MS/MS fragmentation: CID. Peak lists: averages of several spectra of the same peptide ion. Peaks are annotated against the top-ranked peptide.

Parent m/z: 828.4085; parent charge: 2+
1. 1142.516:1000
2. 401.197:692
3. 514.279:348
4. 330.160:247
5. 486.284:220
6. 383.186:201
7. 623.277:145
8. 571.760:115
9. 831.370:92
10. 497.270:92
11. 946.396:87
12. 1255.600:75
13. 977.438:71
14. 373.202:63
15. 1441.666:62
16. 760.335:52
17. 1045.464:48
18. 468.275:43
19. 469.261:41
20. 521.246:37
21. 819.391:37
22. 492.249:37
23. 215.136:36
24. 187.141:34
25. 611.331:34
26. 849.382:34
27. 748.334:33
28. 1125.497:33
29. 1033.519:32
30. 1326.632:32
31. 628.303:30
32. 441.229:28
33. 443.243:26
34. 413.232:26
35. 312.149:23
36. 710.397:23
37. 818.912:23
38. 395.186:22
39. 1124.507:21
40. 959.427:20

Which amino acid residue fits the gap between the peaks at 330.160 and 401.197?
gap=71.037; residue=alanine (A); residue mass=71.037

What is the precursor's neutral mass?
Applying (m/z − 1.00728) × 2 yields 1654.802 Da.

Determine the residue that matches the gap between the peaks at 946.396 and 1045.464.
Delta = 99.068; match: valine (V) (residue mass 99.068).

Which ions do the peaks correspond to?
395.186 y3 | 623.277 y5 | 760.335 y6 | 831.370 y7 | 946.396 y8 | 1045.464 y9 | 1142.516 y10 | 571.760 y10 2+ | 1255.600 y11 | 628.303 y11 2+ | 1326.632 y12 | 1441.666 y13 | 215.136 b2 | 330.160 b3 | 401.197 b4 | 514.279 b5 | 611.331 b6 | 710.397 b7 | 1033.519 b10 | 1124.507 y10-H2O | 1125.497 y10-NH3 | 312.149 b3-H2O | 383.186 b4-H2O | 187.141 a2 | 373.202 a4 | 486.284 a5 | 819.391 precursor-H2O 2+ | 413.232 internal IDAL

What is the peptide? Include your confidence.
TIDALPVDAHPMTQF - firm, 99%

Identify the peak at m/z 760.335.
The identity of the m/z 760.335 peak is y6: the last 6 residues (HPMTQF), charge 1+.

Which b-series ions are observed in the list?
b2, b3, b4, b5, b6, b7 and b10.

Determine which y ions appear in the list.
y3, y5, y6, y7, y8, y9, y10, y11, y12 and y13.